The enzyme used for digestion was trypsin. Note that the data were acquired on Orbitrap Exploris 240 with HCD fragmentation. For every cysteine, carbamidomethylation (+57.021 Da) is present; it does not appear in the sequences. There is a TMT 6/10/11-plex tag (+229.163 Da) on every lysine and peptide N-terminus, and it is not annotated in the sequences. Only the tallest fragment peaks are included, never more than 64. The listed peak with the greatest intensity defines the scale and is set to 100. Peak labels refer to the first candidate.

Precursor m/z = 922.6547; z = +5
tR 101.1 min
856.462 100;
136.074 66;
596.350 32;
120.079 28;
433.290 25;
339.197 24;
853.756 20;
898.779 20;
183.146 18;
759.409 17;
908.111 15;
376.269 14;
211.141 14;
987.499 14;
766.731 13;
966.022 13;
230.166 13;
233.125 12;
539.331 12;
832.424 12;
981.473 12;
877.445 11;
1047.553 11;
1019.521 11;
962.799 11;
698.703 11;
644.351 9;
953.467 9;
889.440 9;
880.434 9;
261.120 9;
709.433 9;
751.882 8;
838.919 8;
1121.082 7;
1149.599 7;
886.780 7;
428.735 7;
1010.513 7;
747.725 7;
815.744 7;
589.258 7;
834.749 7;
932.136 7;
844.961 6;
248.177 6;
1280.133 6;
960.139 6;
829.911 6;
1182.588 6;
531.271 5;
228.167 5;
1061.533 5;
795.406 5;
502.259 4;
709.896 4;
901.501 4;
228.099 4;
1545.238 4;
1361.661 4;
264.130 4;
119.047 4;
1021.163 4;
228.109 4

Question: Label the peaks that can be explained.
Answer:
ion	m/z
immonium F	120.079
immonium Y	136.074
int PL-CO	183.146
int PL	211.141
intact tag	230.166
int YP-CO	233.125
int YP	261.120
int PLQ	339.197
y1+	376.269
y5++	428.735
y2+	433.290
int PLQY	502.259
b5++	531.271
b3+	589.258
y3+	596.350
b11+++	644.351
b12+++	698.703
b6++	709.896
b13+++	747.725
y4+	759.409
b14+++	766.731
b15+++	815.744
b16+++	834.749
b9++	844.961
b17+++	853.756
y5+	856.462
b10++	901.501
b18+++	908.111
b11++	966.022
b20+++	981.473
y6+	1019.521
b12++	1047.553
b5+	1061.533
b13++	1121.082
b14++	1149.599
y7+	1182.588
b17++	1280.133
b18++	1361.661
b21++	1545.238

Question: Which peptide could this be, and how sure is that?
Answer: DEDKDKVGNIEYFGM(+15.99)GGYYGFPLQYYPYYGK
Conf.: 0.99